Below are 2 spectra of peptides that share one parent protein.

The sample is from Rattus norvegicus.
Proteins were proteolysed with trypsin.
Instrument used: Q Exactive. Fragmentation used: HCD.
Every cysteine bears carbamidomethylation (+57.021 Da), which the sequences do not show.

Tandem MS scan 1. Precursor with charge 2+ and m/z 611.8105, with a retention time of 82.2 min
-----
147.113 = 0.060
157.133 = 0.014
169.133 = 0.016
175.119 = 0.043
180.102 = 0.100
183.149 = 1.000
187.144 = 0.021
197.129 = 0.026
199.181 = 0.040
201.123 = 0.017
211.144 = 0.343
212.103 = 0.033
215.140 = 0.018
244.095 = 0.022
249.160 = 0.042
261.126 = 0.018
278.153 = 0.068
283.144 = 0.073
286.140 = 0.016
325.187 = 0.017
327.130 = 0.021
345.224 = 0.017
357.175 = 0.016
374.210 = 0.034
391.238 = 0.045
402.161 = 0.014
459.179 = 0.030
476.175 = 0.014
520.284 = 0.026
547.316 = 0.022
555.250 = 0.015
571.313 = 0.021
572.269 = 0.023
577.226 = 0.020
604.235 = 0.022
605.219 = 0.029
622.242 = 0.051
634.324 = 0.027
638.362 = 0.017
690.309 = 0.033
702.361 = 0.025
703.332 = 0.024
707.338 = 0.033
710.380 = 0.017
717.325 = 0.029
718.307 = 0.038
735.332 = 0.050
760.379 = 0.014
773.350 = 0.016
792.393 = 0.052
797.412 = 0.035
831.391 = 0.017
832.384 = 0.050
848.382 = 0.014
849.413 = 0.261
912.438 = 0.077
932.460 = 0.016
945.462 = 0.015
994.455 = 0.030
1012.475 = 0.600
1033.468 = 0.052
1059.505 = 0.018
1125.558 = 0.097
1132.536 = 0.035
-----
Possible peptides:
1. PIYGGTNEIMK (0.99)
Ion assignments:
m/z 147.113: y1
m/z 278.153: y2
m/z 391.238: y3
m/z 520.284: y4
m/z 634.324: y5
m/z 792.393: y7
m/z 849.413: y8
m/z 1012.475: y9
m/z 1125.558: y10
m/z 211.144: b2
m/z 374.210: b3
m/z 703.332: b7
m/z 832.384: b8
m/z 945.462: b9
m/z 261.126: y2-NH3
m/z 994.455: y9-H2O
m/z 183.149: a2
m/z 244.095: internal NE
m/z 357.175: internal NEI
m/z 402.161: internal GTNE

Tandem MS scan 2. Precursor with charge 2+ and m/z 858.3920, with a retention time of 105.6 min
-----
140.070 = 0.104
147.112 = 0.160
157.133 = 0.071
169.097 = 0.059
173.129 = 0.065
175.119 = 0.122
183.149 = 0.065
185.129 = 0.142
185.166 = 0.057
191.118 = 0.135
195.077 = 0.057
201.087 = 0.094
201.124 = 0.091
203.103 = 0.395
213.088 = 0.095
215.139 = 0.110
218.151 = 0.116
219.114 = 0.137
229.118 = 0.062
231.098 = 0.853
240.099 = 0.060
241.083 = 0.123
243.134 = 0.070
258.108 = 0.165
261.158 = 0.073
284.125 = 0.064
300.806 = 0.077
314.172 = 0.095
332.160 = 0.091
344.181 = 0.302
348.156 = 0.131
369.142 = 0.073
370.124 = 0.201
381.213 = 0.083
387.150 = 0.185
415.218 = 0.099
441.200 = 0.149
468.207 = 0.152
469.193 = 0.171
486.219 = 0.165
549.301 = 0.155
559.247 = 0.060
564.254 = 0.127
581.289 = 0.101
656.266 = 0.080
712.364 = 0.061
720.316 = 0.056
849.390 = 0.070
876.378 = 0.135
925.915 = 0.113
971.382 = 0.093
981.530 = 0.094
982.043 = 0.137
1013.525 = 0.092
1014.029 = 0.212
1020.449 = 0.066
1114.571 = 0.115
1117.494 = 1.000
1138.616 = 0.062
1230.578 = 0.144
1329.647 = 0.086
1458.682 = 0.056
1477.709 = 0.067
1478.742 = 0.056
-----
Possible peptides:
1. QEEVIPYHEEWEK (0.90)
Ion assignments:
m/z 147.112: y1
m/z 720.316: y5
m/z 1020.449: y7
m/z 1117.494: y8
m/z 559.247: y8++
m/z 1230.578: y9
m/z 1329.647: y10
m/z 1458.682: y11
m/z 258.108: b2
m/z 387.150: b3
m/z 486.219: b4
m/z 240.099: b2-H2O
m/z 241.083: b2-NH3
m/z 369.142: b3-H2O
m/z 370.124: b3-NH3
m/z 468.207: b4-H2O
m/z 469.193: b4-NH3
m/z 581.289: b5-H2O
m/z 849.390: parent-H2O++
m/z 656.266: internal PYHEE

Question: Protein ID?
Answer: Long-chain specific acyl-CoA dehydrogenase, mitochondrial (Acadl, P15650).

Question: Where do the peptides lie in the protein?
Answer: QEEVIPYHEEWEK (69-81), PIYGGTNEIMK (409-419).

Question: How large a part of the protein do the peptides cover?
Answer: 24 out of 430 residues (6%).